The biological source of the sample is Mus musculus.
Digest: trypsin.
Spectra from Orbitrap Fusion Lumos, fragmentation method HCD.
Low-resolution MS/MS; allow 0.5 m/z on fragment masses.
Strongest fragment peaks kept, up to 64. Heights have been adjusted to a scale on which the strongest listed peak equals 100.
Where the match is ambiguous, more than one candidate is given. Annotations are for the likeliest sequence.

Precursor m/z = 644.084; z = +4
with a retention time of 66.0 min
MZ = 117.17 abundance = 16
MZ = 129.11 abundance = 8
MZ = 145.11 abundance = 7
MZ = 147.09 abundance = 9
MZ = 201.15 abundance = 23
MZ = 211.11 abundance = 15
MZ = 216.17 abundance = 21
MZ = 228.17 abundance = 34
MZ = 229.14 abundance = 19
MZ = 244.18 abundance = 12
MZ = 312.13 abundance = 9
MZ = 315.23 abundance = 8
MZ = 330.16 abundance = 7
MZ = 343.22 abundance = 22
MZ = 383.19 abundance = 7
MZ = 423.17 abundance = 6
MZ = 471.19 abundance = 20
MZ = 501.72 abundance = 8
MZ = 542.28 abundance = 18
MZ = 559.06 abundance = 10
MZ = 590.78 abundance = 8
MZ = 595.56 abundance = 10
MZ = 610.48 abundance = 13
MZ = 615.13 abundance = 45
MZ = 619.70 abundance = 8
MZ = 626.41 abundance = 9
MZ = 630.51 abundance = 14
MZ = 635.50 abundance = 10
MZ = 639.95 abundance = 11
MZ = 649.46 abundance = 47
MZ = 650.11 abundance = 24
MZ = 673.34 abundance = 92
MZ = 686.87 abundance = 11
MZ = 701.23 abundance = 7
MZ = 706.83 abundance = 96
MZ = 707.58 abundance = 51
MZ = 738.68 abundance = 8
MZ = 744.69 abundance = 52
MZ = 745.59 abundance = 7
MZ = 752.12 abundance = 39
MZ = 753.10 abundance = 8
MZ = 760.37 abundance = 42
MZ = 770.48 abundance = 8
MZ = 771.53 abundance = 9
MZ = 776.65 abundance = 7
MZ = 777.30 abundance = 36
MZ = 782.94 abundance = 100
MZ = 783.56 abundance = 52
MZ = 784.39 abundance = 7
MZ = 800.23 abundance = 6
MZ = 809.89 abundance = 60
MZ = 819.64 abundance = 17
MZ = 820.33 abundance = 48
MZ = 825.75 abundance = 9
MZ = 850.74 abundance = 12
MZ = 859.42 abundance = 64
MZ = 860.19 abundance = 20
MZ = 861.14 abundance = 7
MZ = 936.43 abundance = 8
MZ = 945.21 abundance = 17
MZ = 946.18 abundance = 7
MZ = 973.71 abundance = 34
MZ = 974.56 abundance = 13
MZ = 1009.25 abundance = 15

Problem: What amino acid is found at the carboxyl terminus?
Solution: Lysine, K.

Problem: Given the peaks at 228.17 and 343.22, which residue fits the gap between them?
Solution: Gap 115.05: aspartate (D), residue mass 115.03.

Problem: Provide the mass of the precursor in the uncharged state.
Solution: Multiplying (m/z − 1.00728) by 4 gives a neutral mass of 2572.307 Da.

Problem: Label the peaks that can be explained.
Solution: y1-H2O at 129.11, y1 at 147.09, b2-NH3 at 211.11, y2-H2O at 216.17, b2 at 228.17, a3 at 315.23, b3 at 343.22, y14³⁺ at 501.72, y10²⁺ at 559.06, b17³⁺ at 590.78, b6-H2O at 610.48, y18³⁺ at 630.51, precursor-H2O⁴⁺ at 639.95, y19³⁺ at 649.46, y20³⁺ at 673.34, y21³⁺ at 706.83, y7 at 707.58, y22³⁺ at 744.69, y14²⁺ at 752.12, y23³⁺ at 782.94, y15²⁺ or b24³⁺ at 809.89, y24³⁺ at 825.75, y18²⁺ at 945.21, y19²⁺ at 973.71, y20²⁺ at 1009.25

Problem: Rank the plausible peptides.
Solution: VQDLTAGGITDIGSERRPEATTASK
Confidence: firm

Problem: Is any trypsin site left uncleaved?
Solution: 1 altogether: after R16.

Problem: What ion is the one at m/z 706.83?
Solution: m/z 706.83, ion y21³⁺, the last 21 residues (TAGGITDIGSERRPEATTASK), charge 3+.

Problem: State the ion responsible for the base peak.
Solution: m/z 782.94 is labelled y23³⁺, which refers to the last 23 residues (DLTAGGITDIGSERRPEATTASK), charge 3+.

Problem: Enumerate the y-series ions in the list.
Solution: y1, y7, y10, y14, y18, y19, y20, y21, y22, y23 and y24.